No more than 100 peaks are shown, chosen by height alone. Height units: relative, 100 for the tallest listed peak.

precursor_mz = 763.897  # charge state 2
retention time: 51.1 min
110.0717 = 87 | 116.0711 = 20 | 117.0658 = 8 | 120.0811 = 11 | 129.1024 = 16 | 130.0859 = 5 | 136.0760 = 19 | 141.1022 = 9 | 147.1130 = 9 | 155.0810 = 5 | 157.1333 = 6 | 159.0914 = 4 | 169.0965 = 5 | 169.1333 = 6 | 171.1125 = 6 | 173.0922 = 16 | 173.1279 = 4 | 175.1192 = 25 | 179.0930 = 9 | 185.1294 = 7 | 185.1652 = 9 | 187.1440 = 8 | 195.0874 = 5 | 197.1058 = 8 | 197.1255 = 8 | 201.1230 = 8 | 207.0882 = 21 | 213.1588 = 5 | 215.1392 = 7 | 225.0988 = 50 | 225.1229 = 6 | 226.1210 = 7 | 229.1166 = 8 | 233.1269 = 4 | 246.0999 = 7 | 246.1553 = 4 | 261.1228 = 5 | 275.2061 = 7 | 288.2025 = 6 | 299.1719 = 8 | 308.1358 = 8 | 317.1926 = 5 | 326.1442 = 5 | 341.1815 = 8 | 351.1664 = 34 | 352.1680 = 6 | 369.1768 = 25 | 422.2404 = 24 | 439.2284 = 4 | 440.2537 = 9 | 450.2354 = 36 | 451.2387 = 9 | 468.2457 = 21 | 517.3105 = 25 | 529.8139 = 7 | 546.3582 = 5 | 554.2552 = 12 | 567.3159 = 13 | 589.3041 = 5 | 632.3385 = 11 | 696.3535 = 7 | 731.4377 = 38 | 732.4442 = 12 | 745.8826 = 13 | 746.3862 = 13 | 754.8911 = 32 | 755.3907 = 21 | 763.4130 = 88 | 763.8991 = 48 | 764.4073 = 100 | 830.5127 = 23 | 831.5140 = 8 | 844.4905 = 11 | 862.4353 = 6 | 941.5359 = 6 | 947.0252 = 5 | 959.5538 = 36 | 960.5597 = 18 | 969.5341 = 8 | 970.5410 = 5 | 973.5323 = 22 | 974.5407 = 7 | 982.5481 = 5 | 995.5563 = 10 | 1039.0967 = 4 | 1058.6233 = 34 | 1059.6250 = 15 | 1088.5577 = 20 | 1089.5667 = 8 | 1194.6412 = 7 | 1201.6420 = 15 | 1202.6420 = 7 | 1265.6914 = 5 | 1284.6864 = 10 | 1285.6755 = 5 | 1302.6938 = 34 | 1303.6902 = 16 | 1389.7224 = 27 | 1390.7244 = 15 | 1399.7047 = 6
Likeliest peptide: HSTLDELVDTVAAR
Reliability: 99%
Backbone bonds with an ion: 11 of 13
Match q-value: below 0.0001
Source protein: ATP-dependent DNA helicase (FRAAL3805, Q0RJ65)
Protein positions: 401-414
Organism: Frankia alni
Observed mass: 1525.779 Da
Residues the ladder does not order: L7-V8, T10-V11
Fragment ions:
175.1192 y1+
246.1553 y2+
317.1926 y3+
517.3105 y5+
632.3385 y6+
844.4905 y8+
973.5323 y9+
1088.5577 y10+
1201.6420 y11+
1302.6938 y12+
1389.7224 y13+
225.0988 b2+
326.1442 b3+
439.2284 b4+
554.2552 b5+
1284.6864 y12-H2O+
207.0882 b2-H2O+
308.1358 b3-H2O+
197.1058 a2+
754.8911 p-H2O++
763.8991 p++
110.0717 imm. H
755.3907 p-H2O++ isotope
974.5407 y9+ isotope
1089.5667 y10+ isotope
1202.6420 y11+ isotope
1303.6902 y12+ isotope
1390.7244 y13+ isotope

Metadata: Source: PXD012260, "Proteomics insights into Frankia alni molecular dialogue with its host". The origin of the sample is Frankia alni ACN14a. Protease: trypsin. The measurements were made on Q Exactive.